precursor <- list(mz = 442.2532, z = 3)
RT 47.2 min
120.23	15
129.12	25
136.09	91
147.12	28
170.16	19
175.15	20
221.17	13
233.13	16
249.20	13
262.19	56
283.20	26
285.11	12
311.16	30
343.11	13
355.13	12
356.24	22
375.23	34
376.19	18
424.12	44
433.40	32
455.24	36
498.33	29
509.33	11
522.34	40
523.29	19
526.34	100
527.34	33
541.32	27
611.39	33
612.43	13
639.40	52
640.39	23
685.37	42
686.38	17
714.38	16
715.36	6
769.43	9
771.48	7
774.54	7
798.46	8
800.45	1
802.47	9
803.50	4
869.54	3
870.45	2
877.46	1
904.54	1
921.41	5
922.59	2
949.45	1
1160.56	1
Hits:
1. TRRLSPSASPPR: 0.85
Modified residues: none; Measured neutral mass: 1323.738 Da; Order taken from the database: T1-A8, S9-P11
Explained peaks:
175.15 y1
356.24 y7++ or b6++
509.33 b4-H2O or y5-H2O
798.46 y8 or b7
869.54 b8

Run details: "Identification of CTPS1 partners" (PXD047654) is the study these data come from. Taxonomy: Homo sapiens. The study asks which proteins associate with the CTP synthetase CTPS1. GFP-tagged CTPS1 or GFP alone was stably expressed in CTPS1-knockout HEK293T cells and pulled down with anti-GFP beads for interactor identification by LC-MS/MS, with four independent samples per bait. Experimental condition: strain: HEK293T; material: cells; extract: GFP-Trap immunoprecipitate, on-bead tryptic digest. Digestion enzyme: trypsin. The instrument in this experiment was Orbitrap Fusion; ions were fragmented by HCD. Low-resolution MS/MS; allow 0.5 m/z on fragment masses.